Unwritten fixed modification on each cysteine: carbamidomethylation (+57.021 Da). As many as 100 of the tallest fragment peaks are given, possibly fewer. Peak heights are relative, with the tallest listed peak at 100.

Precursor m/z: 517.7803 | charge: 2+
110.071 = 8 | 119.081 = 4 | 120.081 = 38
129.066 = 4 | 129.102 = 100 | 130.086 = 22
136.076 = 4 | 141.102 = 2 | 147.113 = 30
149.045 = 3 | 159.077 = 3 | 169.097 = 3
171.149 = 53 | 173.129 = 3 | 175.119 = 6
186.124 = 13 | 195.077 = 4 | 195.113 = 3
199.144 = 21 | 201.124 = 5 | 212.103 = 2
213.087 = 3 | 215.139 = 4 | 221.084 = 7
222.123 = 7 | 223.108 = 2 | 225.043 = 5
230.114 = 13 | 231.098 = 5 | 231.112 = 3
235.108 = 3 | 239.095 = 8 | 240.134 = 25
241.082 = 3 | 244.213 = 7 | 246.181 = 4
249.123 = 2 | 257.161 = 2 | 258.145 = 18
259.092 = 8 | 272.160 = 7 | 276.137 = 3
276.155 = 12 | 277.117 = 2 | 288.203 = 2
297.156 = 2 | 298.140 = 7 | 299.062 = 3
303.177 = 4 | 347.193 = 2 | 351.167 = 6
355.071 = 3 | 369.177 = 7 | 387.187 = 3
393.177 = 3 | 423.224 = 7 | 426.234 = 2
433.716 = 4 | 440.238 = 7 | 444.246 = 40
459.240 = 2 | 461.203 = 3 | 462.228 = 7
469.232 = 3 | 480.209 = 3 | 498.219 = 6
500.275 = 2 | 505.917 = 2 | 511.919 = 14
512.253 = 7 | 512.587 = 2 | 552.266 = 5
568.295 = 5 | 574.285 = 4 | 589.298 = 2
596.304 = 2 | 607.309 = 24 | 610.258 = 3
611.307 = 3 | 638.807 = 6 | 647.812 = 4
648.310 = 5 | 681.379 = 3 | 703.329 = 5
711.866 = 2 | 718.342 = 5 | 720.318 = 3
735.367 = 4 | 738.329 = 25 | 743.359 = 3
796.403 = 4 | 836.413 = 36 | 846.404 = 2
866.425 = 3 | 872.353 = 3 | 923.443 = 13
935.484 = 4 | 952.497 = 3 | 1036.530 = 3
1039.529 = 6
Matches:
  VVTQYPAEK (99%)
PTMs: none | Mass error: +1.6 ppm | Intensity explained: 48% | Bond coverage: 8 of 8 | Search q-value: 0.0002 | From protein: TNase-like domain-containing protein (EHI_005150, C4M0A8) | Location: 479-487
Identified fragments: 147.113 -> y_1; 276.155 -> y_2; 347.193 -> y_3; 444.246 -> y_4; 607.309 -> y_5; 735.367 -> y_6; 836.413 -> y_7; 935.484 -> y_8; 199.144 -> b_2; 129.102 -> y_1-H2O; 130.086 -> y_1-NH3; 258.145 -> y_2-H2O; 426.234 -> y_4-H2O; 589.298 -> y_5-H2O; 718.342 -> y_6-NH3; 459.240 -> y_8-H2O^2+; 574.285 -> b_5-NH3; 171.149 -> a_2; 298.140 -> int PAE; 393.177 -> int TQY; 461.203 -> int YPAE; 136.076 -> imm. Y

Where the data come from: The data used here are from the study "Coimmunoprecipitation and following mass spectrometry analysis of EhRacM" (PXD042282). The sample material stems from Entamoeba histolytica HM-1:IMSS. Recorded for this sample: strain: HM-1:IMSS; material: trophozoites; genotype: HA-EhRacM overexpression; treatment: DSP crosslinking; medium: BIS medium; extract: anti-HA co-immunoprecipitation eluate. The protease used was trypsin. The data come from Orbitrap Fusion Lumos.